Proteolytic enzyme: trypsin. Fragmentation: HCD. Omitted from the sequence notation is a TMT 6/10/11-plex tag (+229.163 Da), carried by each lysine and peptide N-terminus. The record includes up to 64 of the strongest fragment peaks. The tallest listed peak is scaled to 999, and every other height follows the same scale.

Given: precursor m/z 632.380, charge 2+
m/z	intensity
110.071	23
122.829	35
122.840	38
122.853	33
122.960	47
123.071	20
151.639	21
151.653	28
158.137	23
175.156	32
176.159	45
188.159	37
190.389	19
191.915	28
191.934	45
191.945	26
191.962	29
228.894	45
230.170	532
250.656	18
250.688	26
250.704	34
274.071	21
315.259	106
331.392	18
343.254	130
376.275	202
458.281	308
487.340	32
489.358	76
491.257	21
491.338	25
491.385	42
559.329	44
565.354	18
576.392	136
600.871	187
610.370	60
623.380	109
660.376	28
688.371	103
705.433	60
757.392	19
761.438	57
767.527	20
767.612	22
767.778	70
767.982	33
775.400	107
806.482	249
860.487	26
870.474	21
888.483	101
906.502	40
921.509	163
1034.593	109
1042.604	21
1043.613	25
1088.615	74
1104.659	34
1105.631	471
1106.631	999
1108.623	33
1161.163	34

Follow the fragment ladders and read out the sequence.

A neutral mass of 1262.745 Da follows from the precursor at m/z 632.380 with charge 2+.

y ions in order from the C-terminus, measured from water plus a proton (19.018):
y1 376.275: +357.257 = K(+229.16)
y2 489.358: +113.083 = L/I
y3 576.392: +87.034 = S
y4 705.433: +129.041 = E
y5 806.482: +101.049 = T
y6 921.509: +115.027 = D
Mass difference, last y ion to MH+: 342.24 = L/I with the terminal +229.16

The b series goes from the N-terminus, and its starting value is a proton (1.007):
b1 343.254: +342.247 = L/I with the terminal +229.16
b2 458.281: +115.027 = D
b3 559.329: +101.048 = T
b4 688.371: +129.042 = E
b5 775.400: +87.029 = S
b6 888.483: +113.083 = L/I
Last b -> MH+ - H2O (whole peptide): 357.26 = K(+229.16)

Peptide matched to the spectrum: LDTESLK, computed mass 1262.749 Da. Caveat: nothing in these steps tells L from I.

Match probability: 99%
Marked peaks:
- 230.170: cleaved tag
- 315.259: a1
- 343.254: b1
- 376.275: y1
- 458.281: b2
- 489.358: y2
- 559.329: b3
- 576.392: y3
- 623.380: precursor-18^2+
- 660.376: a4
- 688.371: b4
- 705.433: y4
- 757.392: b5-18
- 775.400: b5
- 806.482: y5
- 860.487: a6
- 870.474: b6-18
- 888.483: b6
- 921.509: y6